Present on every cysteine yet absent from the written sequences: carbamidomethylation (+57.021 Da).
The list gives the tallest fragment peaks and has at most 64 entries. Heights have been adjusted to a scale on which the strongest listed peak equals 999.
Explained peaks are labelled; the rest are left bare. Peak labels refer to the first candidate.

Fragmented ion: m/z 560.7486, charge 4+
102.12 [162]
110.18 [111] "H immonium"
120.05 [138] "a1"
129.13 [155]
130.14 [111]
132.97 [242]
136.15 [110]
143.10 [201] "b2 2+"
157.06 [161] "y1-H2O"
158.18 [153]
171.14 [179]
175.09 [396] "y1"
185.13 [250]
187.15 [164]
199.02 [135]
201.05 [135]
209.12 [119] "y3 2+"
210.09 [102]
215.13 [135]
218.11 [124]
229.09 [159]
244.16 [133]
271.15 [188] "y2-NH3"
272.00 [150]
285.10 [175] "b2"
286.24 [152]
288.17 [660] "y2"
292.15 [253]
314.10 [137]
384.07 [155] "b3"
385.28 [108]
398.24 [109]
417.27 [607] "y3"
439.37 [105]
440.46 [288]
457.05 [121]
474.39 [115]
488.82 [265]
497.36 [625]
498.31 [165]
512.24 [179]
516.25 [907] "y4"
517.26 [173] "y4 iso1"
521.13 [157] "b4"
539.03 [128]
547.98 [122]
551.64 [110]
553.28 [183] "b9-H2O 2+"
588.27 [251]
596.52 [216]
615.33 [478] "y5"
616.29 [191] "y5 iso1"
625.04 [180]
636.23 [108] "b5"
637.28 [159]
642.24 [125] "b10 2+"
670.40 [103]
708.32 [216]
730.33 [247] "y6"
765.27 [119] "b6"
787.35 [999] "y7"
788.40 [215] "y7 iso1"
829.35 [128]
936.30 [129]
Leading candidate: M(ox)HVHDENN(deam)ECGIGDVVEIR (confidence 55%); or M(ox)HVHDEN(deam)NECGIGDVVEIR (confidence 40%)
These differ only in where the modification sits.
Measured neutral mass: 2238.965 Da

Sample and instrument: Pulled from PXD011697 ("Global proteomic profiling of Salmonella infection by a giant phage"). Sample from Salmonella phage SPN3US. The study asks whether mass spectrometry can characterise the proteome of the giant Salmonella phage SPN3US during liquid infection of Salmonella Typhimurium. Cultures were infected with phage or mock-infected with buffer and sampled at several time points after infection. Whole-cell proteins were separated by SDS-PAGE and each lane was cut into slices for LC-MS/MS. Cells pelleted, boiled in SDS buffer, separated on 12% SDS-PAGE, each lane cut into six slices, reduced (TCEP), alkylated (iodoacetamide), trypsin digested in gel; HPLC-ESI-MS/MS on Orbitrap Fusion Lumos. Recorded for this sample: material: cells; medium: M9CA medium with glucose. The digestion used trypsin. Measured on Orbitrap Fusion Lumos. Fragments were measured at unit resolution, so match them within 0.5 m/z.